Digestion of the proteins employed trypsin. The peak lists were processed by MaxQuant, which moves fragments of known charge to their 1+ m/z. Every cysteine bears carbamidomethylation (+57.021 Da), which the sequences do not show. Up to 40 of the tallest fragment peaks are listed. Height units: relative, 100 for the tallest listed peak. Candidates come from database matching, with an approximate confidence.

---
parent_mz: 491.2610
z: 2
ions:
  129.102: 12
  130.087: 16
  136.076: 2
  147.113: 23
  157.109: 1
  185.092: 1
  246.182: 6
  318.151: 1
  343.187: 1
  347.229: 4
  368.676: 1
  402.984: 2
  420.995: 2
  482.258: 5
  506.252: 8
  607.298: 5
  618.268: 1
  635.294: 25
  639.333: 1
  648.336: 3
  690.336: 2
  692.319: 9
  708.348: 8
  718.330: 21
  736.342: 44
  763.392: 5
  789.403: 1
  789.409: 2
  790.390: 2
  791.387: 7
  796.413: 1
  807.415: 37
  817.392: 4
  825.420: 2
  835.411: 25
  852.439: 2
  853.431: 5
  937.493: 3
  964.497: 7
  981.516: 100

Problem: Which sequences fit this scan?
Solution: RWYETVK
How sure: 99%

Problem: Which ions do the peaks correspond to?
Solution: 147.113 [y1], 246.182 [y2], 347.229 [y3], 639.333 [y5], 825.420 [y6], 343.187 [b2], 506.252 [b3], 635.294 [b4], 318.151 [b4++], 736.342 [b5], 368.676 [b5++], 835.411 [b6], 129.102 [y1-H2O], 130.087 [y1-NH3], 618.268 [b4-NH3], 718.330 [b5-H2O], 607.298 [a4], 708.348 [a5], 807.415 [a6], 482.258 [parent-H2O++], 981.516 [parent], 136.076 [imm Y]

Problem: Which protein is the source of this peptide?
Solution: Glutathione S-transferase 1 (SFRICE000657.2, A0A2H1WG21, Spodoptera frugiperda), residues 183 to 189; the same sequence is also encoded elsewhere (other genes: 1).

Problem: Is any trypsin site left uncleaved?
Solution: n = 1; after R1.